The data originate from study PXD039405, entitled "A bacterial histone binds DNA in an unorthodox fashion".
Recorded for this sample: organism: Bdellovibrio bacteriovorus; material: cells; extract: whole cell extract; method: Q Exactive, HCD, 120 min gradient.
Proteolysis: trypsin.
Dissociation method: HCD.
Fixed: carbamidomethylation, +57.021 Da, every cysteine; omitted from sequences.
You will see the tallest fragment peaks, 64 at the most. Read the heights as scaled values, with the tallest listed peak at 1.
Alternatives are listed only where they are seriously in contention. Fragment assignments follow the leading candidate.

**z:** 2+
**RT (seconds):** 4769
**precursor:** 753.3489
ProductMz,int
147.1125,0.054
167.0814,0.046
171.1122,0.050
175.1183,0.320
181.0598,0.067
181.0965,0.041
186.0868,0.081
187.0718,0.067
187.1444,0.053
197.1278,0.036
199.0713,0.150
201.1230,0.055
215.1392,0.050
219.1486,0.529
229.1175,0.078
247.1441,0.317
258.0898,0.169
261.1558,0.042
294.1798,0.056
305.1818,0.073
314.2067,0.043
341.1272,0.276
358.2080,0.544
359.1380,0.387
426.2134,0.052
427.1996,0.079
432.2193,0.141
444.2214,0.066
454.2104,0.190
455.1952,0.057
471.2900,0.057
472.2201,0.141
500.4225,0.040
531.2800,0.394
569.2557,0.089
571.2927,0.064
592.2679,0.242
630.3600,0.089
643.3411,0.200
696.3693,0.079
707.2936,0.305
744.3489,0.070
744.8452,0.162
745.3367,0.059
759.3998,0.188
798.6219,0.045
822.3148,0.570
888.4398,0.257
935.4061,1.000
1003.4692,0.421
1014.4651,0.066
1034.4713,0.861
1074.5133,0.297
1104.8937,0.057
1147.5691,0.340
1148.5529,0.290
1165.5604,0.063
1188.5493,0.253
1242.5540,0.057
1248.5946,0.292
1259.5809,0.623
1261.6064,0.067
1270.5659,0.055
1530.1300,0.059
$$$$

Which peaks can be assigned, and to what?
| m/z | ion |
|---|---|
| 175.1183 | y1 +R |
| 592.2679 | y5 |
| 707.2936 | y6 +D |
| 822.3148 | y7 +D |
| 935.4061 | y8 +I |
| 1034.4713 | y9 +V |
| 1147.5691 | y10 +L |
| 1248.5946 | y11 +T |
| 258.0898 | b2 +CP |
| 359.1380 | b3 +T |
| 472.2201 | b4 +L |
| 571.2927 | b5 +V |
| 341.1272 | b3-18 |
| 454.2104 | b4-18 |
| 744.3489 | precursor-18(2+) |
| 187.1444 | int. TL-28 |
| 197.1278 | int. TL-18 |
| 201.1230 | int. ID-28 |
| 215.1392 | int. TL |
| 229.1175 | int. ID |
| 314.2067 | int. TLV |

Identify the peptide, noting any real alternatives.
1. CPTLVIDDNSTDR - 99%

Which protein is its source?
Response regulator (B9G79_02310, A0A1Z3N4T7, Bdellovibrio bacteriovorus), residues 8 to 20.

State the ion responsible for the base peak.
Peak m/z 935.4061 -> y8: the last 8 residues (IDDNSTDR), charge 1+.